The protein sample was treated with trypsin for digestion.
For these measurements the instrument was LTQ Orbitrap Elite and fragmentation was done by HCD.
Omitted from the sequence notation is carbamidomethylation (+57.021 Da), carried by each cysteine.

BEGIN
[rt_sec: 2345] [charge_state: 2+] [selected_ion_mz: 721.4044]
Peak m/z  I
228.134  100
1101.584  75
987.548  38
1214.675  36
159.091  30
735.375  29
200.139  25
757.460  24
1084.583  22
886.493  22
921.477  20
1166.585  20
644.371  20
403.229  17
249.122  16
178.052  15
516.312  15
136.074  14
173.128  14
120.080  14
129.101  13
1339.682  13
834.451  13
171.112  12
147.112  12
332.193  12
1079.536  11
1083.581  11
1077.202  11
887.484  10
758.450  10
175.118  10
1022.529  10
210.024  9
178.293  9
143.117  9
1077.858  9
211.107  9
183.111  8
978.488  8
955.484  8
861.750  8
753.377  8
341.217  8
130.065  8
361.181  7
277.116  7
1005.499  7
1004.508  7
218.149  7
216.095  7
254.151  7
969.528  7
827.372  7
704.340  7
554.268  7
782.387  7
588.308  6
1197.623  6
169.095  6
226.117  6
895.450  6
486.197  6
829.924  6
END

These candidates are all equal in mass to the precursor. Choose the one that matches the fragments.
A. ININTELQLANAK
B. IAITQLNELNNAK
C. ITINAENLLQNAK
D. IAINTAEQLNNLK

Candidate A. Matched fragment ions of the b and y series: 13 for A, 3 for B, 3 for C and 1 for D.

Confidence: near certain
Matched peaks:
ion	m/z
y1-H2O	129.101
y1	147.112
a2	200.139
b2-NH3	211.107
y2	218.149
b2	228.134
y3	332.193
b3	341.217
y4	403.229
y5	516.312
y6	644.371
y7	757.460
y8	886.493
y9-H2O	969.528
y9	987.548
y10-H2O	1083.581
y10	1101.584
y11	1214.675